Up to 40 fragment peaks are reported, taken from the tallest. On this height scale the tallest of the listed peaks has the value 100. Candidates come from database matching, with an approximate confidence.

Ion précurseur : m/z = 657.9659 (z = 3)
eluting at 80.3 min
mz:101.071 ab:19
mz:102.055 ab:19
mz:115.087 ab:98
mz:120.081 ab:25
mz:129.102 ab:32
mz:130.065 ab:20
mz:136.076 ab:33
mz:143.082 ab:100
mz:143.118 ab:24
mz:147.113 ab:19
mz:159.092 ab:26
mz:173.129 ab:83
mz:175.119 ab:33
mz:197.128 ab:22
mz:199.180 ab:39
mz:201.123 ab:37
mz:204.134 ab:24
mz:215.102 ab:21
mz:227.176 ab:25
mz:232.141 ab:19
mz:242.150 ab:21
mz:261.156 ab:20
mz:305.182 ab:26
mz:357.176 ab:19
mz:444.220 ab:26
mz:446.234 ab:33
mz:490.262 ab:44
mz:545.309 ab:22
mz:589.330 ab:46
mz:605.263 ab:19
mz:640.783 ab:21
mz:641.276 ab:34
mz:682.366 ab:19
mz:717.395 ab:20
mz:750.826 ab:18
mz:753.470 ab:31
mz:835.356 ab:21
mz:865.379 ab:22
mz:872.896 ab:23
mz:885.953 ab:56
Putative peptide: AAVDAGYAPNDWQVGQTGK, carrying an aluminium ion in place of three protons (+23.958 Da) at an undetermined site
P(correct): 0.90
Annotated peaks:
mz:101.071 ab:19 [imm Q]
mz:102.055 ab:19 [unassigned]
mz:115.087 ab:98 [a2]
mz:120.081 ab:25 [unassigned]
mz:129.102 ab:32 [y1-H2O]
mz:130.065 ab:20 [unassigned]
mz:136.076 ab:33 [imm Y]
mz:143.082 ab:100 [b2]
mz:143.118 ab:24 [unassigned]
mz:147.113 ab:19 [y1]
mz:159.092 ab:26 [imm W]
mz:173.129 ab:83 [unassigned]
mz:175.119 ab:33 [unassigned]
mz:197.128 ab:22 [unassigned]
mz:199.180 ab:39 [unassigned]
mz:201.123 ab:37 [unassigned]
mz:204.134 ab:24 [y2]
mz:215.102 ab:21 [unassigned]
mz:227.176 ab:25 [unassigned]
mz:232.141 ab:19 [unassigned]
mz:242.150 ab:21 [b3]
mz:261.156 ab:20 [unassigned]
mz:305.182 ab:26 [y3]
mz:357.176 ab:19 [b4]
mz:444.220 ab:26 [unassigned]
mz:446.234 ab:33 [unassigned]
mz:490.262 ab:44 [y5]
mz:545.309 ab:22 [unassigned]
mz:589.330 ab:46 [y6]
mz:605.263 ab:19 [unassigned]
mz:640.783 ab:21 [unassigned]
mz:641.276 ab:34 [unassigned]
mz:682.366 ab:19 [unassigned]
mz:717.395 ab:20 [y7]
mz:750.826 ab:18 [unassigned]
mz:753.470 ab:31 [unassigned]
mz:835.356 ab:21 [unassigned]
mz:865.379 ab:22 [unassigned]
mz:872.896 ab:23 [unassigned]
mz:885.953 ab:56 [unassigned]

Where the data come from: The digestion used trypsin. Instrument and fragmentation method: Orbitrap Exploris 480, HCD.